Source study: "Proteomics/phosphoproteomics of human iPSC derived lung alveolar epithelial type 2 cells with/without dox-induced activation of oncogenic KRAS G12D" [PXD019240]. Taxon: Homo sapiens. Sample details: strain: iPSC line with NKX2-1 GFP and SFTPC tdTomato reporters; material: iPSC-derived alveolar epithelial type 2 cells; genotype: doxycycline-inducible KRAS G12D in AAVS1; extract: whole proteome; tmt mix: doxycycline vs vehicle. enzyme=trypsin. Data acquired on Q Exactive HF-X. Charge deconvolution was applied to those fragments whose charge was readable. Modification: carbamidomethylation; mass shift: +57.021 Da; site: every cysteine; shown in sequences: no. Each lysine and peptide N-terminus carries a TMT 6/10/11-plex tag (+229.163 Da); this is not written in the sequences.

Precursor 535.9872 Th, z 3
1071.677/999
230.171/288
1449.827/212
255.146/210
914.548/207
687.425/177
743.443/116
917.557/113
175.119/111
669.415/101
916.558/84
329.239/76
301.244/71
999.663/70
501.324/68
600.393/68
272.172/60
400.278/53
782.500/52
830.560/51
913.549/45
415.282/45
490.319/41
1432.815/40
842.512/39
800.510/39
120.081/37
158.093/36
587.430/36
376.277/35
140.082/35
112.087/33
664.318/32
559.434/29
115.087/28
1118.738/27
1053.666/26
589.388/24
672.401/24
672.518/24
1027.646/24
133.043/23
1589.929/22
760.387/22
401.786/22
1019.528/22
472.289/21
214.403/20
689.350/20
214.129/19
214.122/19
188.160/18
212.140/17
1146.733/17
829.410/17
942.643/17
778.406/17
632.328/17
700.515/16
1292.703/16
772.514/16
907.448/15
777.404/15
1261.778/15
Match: KLEIGFNGNR
Confidence in the match: 90%
Also possible: n/a
Mods: only the fixed ones; Calculated monoisotopic mass: 1604.9404 Da; Precursor mass error: -0.4 ppm; Bonds covered: 7 of 9; Protein match: Transmembrane 9 superfamily member 3 (TM9SF3, Q9HD45); Residues: 160-169; Precursor neutral mass: 1604.940 Da
Ion assignments: 112.087 [imm R-NH3]; 120.081 [imm F]; 158.093 [y1-NH3]; 175.119 [y1]; 230.171 [cleaved tag]; 415.282 [b3++]; 559.434 [a1]; 587.430 [b1]; 664.318 [y6]; 672.518 [a2]; 700.515 [b2]; 777.404 [y7]; 942.643 [b4]; 999.663 [b5]; 1019.528 [y9]; 1118.738 [a6]; 1146.733 [b6]